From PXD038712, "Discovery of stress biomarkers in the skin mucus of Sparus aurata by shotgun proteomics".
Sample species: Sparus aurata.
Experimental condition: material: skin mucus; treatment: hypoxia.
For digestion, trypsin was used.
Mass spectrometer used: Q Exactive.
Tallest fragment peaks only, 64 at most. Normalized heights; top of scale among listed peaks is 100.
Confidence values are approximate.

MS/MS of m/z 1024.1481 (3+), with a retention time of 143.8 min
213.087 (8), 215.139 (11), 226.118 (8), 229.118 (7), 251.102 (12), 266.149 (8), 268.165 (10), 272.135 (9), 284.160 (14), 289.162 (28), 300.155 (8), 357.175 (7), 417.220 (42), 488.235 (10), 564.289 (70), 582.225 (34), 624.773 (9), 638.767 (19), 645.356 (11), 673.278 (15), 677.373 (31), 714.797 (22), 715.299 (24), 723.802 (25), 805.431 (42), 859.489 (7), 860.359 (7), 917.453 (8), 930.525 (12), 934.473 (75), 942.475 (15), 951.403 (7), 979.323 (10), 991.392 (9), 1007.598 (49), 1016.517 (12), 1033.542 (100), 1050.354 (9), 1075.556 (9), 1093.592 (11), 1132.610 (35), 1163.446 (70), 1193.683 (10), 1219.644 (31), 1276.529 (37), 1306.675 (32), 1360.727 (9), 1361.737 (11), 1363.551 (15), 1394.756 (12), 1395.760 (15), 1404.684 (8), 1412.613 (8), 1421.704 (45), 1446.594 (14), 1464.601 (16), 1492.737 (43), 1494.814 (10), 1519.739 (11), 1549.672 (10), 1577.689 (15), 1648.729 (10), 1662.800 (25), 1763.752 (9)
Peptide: IAC(cam)DERDMGDISTLADSSVVEELFQNR - 90%
Modifications: carbamidomethylation on C3
Error: +6.7 ppm
Matched intensity: 39%
Bonds covered: 13 of 26
Precursor neutral mass: 3069.422 Da
Residues whose order the peaks leave open: I1-D7, G9-D10, S17-E22, N26-R27
Ion assignments: 272.135 -> y2-NH3, 289.162 -> y2, 300.155 -> internal LAD, 417.220 -> y3, 564.289 -> y4, 582.225 -> b10 2+, 638.767 -> b11 2+, 673.278 -> b12-H2O 2+, 677.373 -> y5, 723.802 -> b13-H2O 2+, 860.359 -> b7, 917.453 -> y7-H2O, 991.392 -> b8, 1016.517 -> y8-H2O, 1163.446 -> b10, 1276.529 -> b11, 1363.551 -> b12, 1404.684 -> y12-H2O, 1446.594 -> b13-H2O, 1464.601 -> b13, 1577.689 -> b14, 1648.729 -> b15, 1763.752 -> b16